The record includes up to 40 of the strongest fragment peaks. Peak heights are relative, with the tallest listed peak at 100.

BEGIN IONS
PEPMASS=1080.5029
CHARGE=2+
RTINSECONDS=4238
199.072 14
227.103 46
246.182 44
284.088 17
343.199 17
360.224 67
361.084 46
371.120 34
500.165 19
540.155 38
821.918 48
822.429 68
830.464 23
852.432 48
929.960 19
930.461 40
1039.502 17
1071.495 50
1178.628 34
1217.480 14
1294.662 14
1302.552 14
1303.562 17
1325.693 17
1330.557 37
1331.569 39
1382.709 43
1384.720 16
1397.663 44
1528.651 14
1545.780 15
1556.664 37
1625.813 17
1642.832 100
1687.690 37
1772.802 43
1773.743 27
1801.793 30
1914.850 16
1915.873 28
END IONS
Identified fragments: y14+ = 1642.832 | y3+ = 360.224 | p-H2O++ = 1071.495 | y7+ = 852.432 | y14++ = 821.918 | internal-EP = 227.103 | y2+ = 246.182 | y12+ = 1382.709 | y16++ isotope = 930.461 | b15+ = 1687.690 | b14+ = 1556.664 | b4-H2O+ = 371.120 | y10+ = 1178.628 | b5-H2O+ = 500.165 | y16++ = 929.960 | y14-NH3+ = 1625.813 | b3-H2O+ = 284.088 | y3-NH3+ = 343.199 | y11+ = 1325.693 | b17+ = 1914.850 | y13+ = 1545.780
Proposed sequence: EGDSEPYGFVNLPEMINVK, carrying a sodium ion in place of a proton (+21.982 Da) at an undetermined site (confidence 0.90)
Source protein: PH domain-containing protein DDB_G0275795 (DDB_G0275795, Q1ZXL0) | Protein's organism: Dictyostelium discoideum | Neutral mass: 2158.991 Da

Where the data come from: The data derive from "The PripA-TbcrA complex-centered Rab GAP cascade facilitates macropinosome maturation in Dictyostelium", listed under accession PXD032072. organism=Dictyostelium discoideum. Protein digestion was performed with trypsin. Acquisition details: instrument Q Exactive, fragmentation HCD.